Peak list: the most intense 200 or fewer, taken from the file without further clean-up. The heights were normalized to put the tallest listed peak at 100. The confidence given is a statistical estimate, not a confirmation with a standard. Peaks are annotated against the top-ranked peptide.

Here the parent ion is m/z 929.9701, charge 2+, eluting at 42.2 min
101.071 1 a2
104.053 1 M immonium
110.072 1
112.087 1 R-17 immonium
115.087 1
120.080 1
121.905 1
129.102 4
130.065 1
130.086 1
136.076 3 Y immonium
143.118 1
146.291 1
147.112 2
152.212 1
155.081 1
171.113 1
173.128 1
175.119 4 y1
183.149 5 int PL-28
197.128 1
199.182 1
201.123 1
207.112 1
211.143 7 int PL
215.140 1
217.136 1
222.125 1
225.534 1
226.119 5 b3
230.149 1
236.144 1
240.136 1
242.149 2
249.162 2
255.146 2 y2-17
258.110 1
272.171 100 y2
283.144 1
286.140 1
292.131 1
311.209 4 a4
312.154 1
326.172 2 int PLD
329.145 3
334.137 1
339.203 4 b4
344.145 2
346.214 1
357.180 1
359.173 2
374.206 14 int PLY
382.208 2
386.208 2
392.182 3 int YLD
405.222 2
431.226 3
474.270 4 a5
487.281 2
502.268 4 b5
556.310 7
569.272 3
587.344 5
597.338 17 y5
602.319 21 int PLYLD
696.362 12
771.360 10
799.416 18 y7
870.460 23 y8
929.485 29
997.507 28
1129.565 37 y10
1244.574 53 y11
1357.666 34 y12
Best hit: GAPLYLDMQATTPLDPR [0.99]
Elemental formula: C82H131N21O26S
Calculated monoisotopic mass: 1857.9295 Da
Precursor error: -2.1 ppm
Bond coverage: 10 of 16
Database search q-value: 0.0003
Protein match: cysteine desulfurase (PPAR00522_LOCUS11277, A0A6U0VN47)
Order not shown by the fragments: G1-P3, M8-Q9, P13-D15

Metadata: The sample was prepared from Polytomella sp. SAG 198.80. Sample conditions: strain: SAG 198.80; material: cells; medium: HBP medium with butyrate (1 gC/L); time: exponential growth phase. The sample was digested using trypsin. Instrument = Q Exactive HF.